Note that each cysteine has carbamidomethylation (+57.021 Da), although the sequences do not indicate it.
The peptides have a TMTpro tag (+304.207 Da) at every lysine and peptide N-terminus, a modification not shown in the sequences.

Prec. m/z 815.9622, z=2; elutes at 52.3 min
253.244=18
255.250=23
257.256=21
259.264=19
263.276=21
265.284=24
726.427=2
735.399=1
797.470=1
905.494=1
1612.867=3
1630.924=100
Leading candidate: GAGSSAVATSSK [0.90]
Mods: only the fixed ones
Chemical formula: C56[13C]14H121N15[15N]4O24
Theoretical neutral mass: 1629.9183 Da
Mass error: -5.2 ppm
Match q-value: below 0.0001
Measured neutral mass: 1629.910 Da
Order not shown by the fragments: G1-A6, T9-K12
Peaks accounted for: y4 = 726.427, y5 +A = 797.470, b6 = 735.399, b8 +VA = 905.494, p = 1630.924

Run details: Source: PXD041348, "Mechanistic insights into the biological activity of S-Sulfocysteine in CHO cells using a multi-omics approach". Organism: Cricetulus griseus. Sample details: run type: fraction series; strain: CHO-K1 GS; material: cells; extract: tryptic peptides, high pH reversed-phase fraction; fraction: fraction 3. The sample was digested using trypsin. Acquired on timsTOF Pro.